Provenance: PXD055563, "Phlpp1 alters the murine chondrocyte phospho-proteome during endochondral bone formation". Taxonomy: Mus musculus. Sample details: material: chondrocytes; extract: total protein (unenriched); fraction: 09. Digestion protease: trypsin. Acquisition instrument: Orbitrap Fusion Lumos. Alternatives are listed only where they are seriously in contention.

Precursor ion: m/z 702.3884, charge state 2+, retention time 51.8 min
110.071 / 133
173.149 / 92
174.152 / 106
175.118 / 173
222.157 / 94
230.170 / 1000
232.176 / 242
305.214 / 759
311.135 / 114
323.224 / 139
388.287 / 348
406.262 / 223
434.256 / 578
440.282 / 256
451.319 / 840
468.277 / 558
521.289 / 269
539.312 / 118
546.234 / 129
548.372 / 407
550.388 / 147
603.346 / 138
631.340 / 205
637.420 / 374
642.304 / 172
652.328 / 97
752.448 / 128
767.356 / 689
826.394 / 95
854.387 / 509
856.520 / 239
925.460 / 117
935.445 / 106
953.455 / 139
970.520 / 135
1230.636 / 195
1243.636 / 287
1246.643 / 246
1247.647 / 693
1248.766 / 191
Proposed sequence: [TMTpro]-ESMDSVK[TMTpro], 99%
PTMs: a TMTpro tag on the N-terminus and a TMTpro tag on K7
Chemical formula: C47[13C]14H104N10[15N]4O20S
Explained intensity: 45%
Backbone bonds with an ion: 6 of 6
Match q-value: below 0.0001
Protein match: Sulfhydryl oxidase 2 (Qsox2, Q3TMX7)
Position in protein: 483-489
Observed mass: 1402.762 Da
Residues whose order the peaks leave open: none
Peak annotations: y1 = 451.32; y2 = 550.39; y3 = 637.42; y4 = 752.45; y6 = 970.52; b1 = 434.26; b2 = 521.29; b3 = 652.33; b4 = 767.36; b5 = 854.39; b6 = 953.46; b6-H2O = 935.45; a1 = 406.26; a5 = 826.39; a6 = 925.46; whole tag = 305.21